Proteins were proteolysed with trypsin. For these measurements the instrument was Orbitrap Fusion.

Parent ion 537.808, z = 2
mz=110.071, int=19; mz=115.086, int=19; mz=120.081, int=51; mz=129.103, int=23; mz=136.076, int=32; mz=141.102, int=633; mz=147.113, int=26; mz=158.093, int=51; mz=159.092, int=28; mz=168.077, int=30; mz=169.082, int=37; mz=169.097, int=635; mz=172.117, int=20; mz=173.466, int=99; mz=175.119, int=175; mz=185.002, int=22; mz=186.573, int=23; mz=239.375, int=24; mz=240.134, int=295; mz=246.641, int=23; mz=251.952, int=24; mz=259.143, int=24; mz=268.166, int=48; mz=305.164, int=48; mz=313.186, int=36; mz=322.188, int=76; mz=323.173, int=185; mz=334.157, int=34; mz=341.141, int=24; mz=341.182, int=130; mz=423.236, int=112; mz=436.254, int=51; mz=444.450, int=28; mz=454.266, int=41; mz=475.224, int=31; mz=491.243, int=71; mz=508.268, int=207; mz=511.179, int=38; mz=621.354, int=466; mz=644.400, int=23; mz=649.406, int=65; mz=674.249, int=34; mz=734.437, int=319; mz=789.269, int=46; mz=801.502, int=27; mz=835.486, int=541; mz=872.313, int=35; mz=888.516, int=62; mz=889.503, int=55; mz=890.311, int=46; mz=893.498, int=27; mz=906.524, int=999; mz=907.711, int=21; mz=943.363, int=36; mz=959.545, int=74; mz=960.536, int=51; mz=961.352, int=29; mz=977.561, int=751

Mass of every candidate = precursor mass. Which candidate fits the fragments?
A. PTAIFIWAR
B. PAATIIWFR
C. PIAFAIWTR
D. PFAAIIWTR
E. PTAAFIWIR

B. Matched b and y fragment ions: 2 for A, 12 for B, 2 for C, 2 for D and 4 for E.

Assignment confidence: very high
Ions assigned: y1 at 175.12 | y2 at 322.19 | y3 at 508.27 | y4 at 621.35 | y5 at 734.44 | y6 at 835.49 | y7 at 906.52 | y8 at 977.56 | b2 at 169.10 | b3 at 240.13 | b4 at 341.18 | b5 at 454.27 | y1-NH3 at 158.09 | y2-NH3 at 305.16 | y3-NH3 at 491.24 | y7-H2O at 888.52 | y7-NH3 at 889.50 | y8-H2O at 959.55 | y8-NH3 at 960.54 | b4-H2O at 323.17 | b5-H2O at 436.25 | a2 at 141.10 | a4 at 313.19 | internal WF at 334.16 | immonium F at 120.08 | immonium W at 159.09